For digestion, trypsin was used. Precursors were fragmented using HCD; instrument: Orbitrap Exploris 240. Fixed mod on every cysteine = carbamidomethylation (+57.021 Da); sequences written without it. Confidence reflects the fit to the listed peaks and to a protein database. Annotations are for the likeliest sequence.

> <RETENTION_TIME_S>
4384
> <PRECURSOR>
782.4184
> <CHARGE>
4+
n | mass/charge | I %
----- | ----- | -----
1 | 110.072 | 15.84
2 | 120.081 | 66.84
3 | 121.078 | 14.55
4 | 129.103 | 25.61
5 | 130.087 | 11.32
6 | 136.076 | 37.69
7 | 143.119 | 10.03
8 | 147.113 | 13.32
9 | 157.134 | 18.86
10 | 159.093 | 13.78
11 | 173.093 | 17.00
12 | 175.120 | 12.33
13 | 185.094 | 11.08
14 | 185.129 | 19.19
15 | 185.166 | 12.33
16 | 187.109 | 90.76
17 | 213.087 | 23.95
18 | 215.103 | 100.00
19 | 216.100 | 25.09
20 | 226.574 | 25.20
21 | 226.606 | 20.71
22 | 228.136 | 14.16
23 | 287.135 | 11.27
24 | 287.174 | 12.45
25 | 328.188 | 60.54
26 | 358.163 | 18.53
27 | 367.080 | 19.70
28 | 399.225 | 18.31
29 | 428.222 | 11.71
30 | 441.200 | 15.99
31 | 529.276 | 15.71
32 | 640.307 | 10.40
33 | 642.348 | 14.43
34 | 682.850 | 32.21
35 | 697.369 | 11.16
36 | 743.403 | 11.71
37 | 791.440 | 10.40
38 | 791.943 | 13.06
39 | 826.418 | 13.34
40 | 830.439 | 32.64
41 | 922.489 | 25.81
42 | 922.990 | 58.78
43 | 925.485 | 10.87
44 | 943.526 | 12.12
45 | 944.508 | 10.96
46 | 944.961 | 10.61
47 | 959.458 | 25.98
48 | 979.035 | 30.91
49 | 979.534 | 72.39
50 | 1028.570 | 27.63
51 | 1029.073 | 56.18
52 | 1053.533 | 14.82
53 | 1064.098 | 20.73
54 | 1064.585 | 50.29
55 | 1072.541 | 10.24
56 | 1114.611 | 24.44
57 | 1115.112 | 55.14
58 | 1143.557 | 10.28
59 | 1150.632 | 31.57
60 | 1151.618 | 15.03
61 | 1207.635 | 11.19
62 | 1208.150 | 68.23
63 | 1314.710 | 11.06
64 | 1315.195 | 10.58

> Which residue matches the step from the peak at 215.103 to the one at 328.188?
A gap of 113.085 fits leucine or isoleucine (L/I), residue mass 113.084.

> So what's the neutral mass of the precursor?
Using (m/z − 1.00728) × 4, the mass is 3125.644 Da.

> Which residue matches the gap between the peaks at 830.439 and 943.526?
The peaks are 113.087 apart, matching leucine or isoleucine (L/I) with residue mass 113.084.

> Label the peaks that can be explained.
imm(H) (110.07); imm(F) (120.08); y1-H2O (129.10); y1-NH3 (130.09); y1 (147.11); a2 (187.11); b2 (215.10); int TGG (216.10); int ATGG (287.14); b3 (328.19); b4 (399.23); y4 (428.22); y5 (529.28); y6 (642.35); y7 (743.40); y15^2 (791.44); y15^2+i (791.94); y8 (830.44); y17^2 (922.49); y9 (943.53); y18^2 (979.04); y19^2 (1028.57); y19^2+i (1029.07); b12-H2O (1053.53); y20^2 (1064.10); y21^2 (1114.61); y21^2+i (1115.11); y23^2 (1207.64)

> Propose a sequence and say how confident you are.
DVIATGGVDATAVLFDRPSGQILSTLTGHSK [0.99]

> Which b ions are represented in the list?
b2, b3 and b4.

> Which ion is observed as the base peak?
The peak at m/z 215.103 belongs to b2, i.e. the first 2 residues (DV), charge 1+.